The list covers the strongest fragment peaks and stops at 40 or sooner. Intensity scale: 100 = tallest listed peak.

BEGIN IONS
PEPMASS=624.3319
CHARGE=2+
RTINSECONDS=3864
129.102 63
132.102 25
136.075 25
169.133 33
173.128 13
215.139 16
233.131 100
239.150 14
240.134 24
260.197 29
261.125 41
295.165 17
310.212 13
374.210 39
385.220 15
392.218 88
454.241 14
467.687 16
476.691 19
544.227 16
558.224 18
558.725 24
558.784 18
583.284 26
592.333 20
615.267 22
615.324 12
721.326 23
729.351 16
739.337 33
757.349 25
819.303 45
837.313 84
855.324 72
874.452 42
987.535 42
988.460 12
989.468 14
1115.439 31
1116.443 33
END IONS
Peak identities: 132.102 = y1 | 233.131 = a2 | 260.197 = y2 | 261.125 = b2 | 310.212 = b3-CH4SO | 374.210 = b3 | 558.784 = b9(2+) | 592.333 = parent-CH4SO(2+) | 615.324 = parent-H2O(2+) | 874.452 = y7 | 987.535 = y8 | 988.460 = b8 | 989.468 = b8 M+1
Interpretation: M[+15.9949]LIEEEVQKL (90%)
Calculated mass: 1246.6479 Da | Precursor error: +1.1 ppm | Intensity explained: 33% | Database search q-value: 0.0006 | Protein: Ubiquitin carboxyl-terminal hydrolase isozyme L5 (UCHL5, Q9Y5K5) | Organism: Homo sapiens | Neutral mass: 1246.649 Da

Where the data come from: Sample from Homo sapiens. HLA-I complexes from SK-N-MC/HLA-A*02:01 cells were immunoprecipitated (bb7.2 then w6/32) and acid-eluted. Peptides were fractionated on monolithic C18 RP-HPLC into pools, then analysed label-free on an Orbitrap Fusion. Sample details: run type: fraction series; strain: SK-N-MC expressing HLA-A*02:01; material: cells; health: Ewing sarcoma; treatment: interferon gamma; dose: 100 IU/mL; time: 24 h; extract: HLA class I peptides (bb7.2 immunoprecipitation); fraction: 6. These are peptides measured without any protease digest. Instrument: Orbitrap Fusion, HCD.